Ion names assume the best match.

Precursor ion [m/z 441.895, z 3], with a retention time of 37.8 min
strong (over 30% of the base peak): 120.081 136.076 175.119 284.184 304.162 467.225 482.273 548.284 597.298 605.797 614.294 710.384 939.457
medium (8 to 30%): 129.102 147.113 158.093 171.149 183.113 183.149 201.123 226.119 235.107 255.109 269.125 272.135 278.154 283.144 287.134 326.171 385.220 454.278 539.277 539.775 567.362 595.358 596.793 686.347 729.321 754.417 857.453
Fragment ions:
- y(1), 175.119
- y(2), 304.162
- y(3), 467.225
- y(4), 614.294
- y(5), 729.321
- y(7), 939.457
- y(8)++, 548.284
- y(9)++, 605.797
- b(3), 385.220
- b(4), 482.273
- b(5), 595.358
- b(6), 710.384
- b(7), 857.453
- y(1)-NH3, 158.093
- y(2)-NH3, 287.134
- y(8)-H2O++, 539.277
- y(8)-NH3++, 539.775
- y(9)-H2O++, 596.793
- a(2), 201.123
- a(4), 454.278
- a(5), 567.362
- int(DR), 272.135
- int(PLD), 326.171
- imm F, 120.081
- imm Y, 136.076
Call: LDRPLDFYER (confident)
PTMs: none; Intensity explained: 76%; Backbone bonds with an ion: 9 of 9; Protein match: Cadherin-related family member 5 (CDHR5, Q9HBB8); Organism: Homo sapiens

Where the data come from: The sample is from Homo sapiens. Digestion enzyme: trypsin. MS2 fragmentation method: HCD.